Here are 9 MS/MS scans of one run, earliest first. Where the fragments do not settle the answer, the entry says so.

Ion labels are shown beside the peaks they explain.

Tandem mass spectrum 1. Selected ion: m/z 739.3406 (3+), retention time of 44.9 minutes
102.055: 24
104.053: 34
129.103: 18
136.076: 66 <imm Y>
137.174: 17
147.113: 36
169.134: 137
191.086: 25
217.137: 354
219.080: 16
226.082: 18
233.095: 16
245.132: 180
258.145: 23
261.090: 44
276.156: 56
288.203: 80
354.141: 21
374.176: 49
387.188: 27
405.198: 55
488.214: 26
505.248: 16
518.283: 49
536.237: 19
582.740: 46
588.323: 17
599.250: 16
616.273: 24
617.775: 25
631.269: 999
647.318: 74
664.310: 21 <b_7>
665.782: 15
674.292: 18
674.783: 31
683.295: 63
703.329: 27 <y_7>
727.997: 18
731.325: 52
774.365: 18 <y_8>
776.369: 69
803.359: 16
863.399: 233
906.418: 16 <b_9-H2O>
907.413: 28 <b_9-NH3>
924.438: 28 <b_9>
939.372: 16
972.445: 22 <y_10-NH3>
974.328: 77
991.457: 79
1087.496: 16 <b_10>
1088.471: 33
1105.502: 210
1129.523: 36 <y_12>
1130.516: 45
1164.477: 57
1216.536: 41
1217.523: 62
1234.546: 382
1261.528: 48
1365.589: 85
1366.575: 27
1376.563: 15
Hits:
  QHGNIGGPYYGT(-h2o)NTADTGTGPR [25%]
  QHGNIGGPYYGTNT(-h2o)ADTGTGPR [10%]
  none of these [65%]

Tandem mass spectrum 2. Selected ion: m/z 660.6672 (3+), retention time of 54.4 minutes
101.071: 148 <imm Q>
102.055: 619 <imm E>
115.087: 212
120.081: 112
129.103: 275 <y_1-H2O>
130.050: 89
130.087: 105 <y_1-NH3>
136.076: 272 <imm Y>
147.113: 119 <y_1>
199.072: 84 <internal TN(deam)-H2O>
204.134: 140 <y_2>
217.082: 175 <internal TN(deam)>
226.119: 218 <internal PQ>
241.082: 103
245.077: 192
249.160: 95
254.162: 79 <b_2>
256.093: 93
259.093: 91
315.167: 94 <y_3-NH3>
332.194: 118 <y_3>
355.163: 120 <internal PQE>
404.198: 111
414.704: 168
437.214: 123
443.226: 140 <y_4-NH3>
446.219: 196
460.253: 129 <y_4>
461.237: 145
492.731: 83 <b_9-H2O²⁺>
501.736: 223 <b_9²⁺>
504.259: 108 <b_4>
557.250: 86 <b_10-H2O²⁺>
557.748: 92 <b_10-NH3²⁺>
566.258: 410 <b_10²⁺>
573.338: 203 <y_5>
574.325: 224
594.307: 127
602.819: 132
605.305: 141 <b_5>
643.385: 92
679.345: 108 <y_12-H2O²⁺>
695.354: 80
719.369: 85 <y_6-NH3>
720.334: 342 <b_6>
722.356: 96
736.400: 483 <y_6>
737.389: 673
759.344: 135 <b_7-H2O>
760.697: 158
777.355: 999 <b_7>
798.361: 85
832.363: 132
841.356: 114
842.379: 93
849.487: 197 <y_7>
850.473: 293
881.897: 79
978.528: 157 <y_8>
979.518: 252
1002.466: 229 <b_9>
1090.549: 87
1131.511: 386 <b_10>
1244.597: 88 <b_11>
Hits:
  RPSYTN(deam)GPQEIYIQQGK [99%]

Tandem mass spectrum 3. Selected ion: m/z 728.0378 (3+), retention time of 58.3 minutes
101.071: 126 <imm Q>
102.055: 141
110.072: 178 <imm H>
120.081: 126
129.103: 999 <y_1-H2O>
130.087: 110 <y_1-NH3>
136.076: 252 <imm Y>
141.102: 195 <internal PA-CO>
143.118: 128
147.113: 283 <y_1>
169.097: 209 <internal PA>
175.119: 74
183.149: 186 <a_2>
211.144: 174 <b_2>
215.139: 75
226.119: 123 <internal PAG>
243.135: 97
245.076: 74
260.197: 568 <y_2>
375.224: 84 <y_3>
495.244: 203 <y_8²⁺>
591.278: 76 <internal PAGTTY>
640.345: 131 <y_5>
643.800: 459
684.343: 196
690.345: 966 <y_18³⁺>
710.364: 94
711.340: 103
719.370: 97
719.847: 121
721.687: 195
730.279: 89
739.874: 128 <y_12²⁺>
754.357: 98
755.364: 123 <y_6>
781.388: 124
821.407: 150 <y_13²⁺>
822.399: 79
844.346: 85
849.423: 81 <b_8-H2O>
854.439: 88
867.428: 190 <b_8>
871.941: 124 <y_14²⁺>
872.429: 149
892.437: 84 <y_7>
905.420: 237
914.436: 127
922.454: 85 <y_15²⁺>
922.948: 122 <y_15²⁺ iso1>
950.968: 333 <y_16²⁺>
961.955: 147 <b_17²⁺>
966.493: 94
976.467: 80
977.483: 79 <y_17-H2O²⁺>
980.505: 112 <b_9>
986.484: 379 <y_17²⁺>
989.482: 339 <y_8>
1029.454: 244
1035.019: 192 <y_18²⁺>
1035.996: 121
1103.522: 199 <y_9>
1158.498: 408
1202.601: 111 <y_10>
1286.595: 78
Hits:
  IPAGTTYYLVNPHDHQN(deam)LK [99%]

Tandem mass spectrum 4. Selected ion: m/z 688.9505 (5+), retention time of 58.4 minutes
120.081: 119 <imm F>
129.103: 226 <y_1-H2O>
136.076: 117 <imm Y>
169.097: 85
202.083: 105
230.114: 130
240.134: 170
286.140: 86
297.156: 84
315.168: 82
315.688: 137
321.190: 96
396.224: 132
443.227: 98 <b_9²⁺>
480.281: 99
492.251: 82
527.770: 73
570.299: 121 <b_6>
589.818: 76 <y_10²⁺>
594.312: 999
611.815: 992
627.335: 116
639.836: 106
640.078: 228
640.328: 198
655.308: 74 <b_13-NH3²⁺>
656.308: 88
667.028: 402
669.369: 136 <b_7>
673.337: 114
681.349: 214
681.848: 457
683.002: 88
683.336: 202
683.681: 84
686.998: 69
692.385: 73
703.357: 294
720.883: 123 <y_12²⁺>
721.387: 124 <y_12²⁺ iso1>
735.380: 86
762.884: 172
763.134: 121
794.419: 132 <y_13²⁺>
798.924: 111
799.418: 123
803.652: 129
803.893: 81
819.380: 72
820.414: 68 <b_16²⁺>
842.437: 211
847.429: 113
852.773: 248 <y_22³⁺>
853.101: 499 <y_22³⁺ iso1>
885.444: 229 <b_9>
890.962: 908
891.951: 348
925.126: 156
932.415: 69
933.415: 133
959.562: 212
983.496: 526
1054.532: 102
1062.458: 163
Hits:
  TGRGPTVTDPNTEKQGDVFYVPRDENLGHLK [40%]
  none of these [60%]

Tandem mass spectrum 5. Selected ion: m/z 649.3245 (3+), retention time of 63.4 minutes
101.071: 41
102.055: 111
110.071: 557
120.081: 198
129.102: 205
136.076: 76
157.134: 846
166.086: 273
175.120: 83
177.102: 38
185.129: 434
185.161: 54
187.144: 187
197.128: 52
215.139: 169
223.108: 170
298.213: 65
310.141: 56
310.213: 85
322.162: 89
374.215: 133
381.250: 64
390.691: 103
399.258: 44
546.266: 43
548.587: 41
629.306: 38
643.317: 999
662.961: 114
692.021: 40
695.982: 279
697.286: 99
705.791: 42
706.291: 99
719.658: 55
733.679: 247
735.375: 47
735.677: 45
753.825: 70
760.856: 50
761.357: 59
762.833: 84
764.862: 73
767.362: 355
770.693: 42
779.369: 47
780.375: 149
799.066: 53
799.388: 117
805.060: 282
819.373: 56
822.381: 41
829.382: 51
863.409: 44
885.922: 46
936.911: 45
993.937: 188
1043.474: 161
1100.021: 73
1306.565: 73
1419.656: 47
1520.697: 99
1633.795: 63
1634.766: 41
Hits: none found

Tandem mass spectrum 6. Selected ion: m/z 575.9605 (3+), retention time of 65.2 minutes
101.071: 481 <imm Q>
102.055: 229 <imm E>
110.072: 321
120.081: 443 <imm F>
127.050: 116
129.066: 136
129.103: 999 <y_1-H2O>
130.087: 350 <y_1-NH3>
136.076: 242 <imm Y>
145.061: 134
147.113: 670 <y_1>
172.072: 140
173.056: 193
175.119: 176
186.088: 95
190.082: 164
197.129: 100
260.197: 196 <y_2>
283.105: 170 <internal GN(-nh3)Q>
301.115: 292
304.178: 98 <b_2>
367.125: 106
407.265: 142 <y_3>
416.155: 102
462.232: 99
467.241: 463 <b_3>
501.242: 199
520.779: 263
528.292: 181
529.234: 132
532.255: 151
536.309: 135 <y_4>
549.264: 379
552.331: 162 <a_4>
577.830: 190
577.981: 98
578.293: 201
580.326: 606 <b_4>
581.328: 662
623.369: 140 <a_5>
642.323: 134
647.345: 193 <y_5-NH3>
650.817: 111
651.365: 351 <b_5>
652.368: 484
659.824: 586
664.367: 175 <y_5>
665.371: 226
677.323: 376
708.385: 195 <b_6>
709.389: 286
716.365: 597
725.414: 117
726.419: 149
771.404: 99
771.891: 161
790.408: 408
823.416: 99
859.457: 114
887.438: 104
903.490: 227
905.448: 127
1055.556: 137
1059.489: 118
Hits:
  RFYLAGN(-nh3)QEQEFLK [45%]
  RFYLAGNQ(-nh3)EQEFLK [25%]
  none of these [30%]

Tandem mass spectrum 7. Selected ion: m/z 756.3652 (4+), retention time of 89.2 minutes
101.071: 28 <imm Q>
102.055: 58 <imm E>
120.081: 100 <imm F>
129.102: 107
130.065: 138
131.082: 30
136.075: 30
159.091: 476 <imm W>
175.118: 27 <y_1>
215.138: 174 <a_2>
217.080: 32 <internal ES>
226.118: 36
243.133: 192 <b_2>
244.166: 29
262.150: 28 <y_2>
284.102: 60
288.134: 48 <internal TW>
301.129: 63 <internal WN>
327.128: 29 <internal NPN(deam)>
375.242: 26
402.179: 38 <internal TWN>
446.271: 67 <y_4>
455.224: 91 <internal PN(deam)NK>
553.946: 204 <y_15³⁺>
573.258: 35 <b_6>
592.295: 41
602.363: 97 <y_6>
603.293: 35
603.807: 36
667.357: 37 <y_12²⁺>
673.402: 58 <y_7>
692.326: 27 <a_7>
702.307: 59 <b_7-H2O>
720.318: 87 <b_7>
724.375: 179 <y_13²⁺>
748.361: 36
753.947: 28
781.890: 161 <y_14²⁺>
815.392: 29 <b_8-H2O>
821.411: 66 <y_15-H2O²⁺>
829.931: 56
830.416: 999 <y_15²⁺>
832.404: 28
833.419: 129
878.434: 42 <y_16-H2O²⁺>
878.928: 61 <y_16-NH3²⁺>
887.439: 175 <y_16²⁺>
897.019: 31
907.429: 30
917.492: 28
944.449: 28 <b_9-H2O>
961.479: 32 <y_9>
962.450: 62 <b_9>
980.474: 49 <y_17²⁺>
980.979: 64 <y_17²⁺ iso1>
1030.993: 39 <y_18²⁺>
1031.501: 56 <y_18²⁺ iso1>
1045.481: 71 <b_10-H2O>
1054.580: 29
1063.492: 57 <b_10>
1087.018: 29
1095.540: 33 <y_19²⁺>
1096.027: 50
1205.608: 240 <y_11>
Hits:
  IESEGGFIETWNPN(deam)NKPFQC(cam)AGVALSR [90%]
  IESEGGFIETWNPNN(deam)KPFQC(cam)AGVALSR [10%]

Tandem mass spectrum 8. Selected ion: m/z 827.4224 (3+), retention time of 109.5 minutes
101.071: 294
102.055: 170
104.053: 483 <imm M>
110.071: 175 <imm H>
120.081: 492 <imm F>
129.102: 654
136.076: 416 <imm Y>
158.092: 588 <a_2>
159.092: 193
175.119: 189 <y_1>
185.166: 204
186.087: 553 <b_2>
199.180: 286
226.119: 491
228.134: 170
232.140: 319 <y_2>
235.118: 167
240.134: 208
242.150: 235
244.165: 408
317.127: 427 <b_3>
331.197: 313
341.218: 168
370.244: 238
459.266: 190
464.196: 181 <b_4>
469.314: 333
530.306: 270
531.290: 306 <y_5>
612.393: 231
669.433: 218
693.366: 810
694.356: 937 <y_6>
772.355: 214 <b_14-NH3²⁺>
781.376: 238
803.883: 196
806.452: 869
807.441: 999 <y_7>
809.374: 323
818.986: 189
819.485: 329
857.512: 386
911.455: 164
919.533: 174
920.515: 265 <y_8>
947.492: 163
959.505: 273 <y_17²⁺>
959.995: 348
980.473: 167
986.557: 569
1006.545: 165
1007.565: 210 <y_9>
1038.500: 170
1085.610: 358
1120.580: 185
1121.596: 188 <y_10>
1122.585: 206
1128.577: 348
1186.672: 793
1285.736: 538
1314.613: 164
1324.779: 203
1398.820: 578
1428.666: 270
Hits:
  NAMFVPHYTLNANSIIYALN(deam)GR [25%]
  NAMFVPHYTLNAN(deam)SIIYALNGR [15%]
  none of these [60%]

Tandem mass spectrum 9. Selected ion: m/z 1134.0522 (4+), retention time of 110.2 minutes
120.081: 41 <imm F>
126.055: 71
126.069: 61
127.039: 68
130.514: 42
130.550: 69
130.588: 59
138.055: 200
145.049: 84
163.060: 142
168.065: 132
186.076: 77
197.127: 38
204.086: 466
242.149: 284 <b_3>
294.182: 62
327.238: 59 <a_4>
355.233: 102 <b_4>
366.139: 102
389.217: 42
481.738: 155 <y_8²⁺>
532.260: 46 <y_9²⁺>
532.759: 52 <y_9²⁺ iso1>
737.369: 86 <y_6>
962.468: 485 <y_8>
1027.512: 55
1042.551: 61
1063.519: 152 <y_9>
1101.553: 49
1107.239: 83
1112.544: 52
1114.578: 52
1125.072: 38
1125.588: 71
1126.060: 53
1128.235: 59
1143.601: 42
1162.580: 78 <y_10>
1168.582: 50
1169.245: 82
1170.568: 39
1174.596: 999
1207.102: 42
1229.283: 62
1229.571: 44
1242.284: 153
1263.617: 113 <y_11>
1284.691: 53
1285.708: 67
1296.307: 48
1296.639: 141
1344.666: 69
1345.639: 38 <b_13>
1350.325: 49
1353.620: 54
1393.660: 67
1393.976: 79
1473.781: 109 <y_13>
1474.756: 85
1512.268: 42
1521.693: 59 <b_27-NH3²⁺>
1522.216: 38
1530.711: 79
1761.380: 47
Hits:
  GALIFGDAPNNM(ox)QQFHNQDIFHDLAFTPLTVTPQGEYNVR selected as M+1 [35%]
  GALIFGDAPNNM(ox)QQFHN(deam)QDIFHDLAFTPLTVTPQGEYNVR [5%]
  GALIFGDAPN(deam)NM(ox)QQFHNQDIFHDLAFTPLTVTPQGEYNVR [5%]
  none of these [55%]

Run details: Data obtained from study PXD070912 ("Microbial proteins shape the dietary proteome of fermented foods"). Metaproteomic survey of 17 fermented foods, each analysed in triplicate, to measure how much microbial protein contributes to the food proteome. This subset holds three tempeh runs. Sample details: material: tempeh; extract: SDS lysate, S-Trap tryptic peptides. Cleavage enzyme: trypsin. Spectra from Orbitrap Exploris 480, fragmentation method HCD.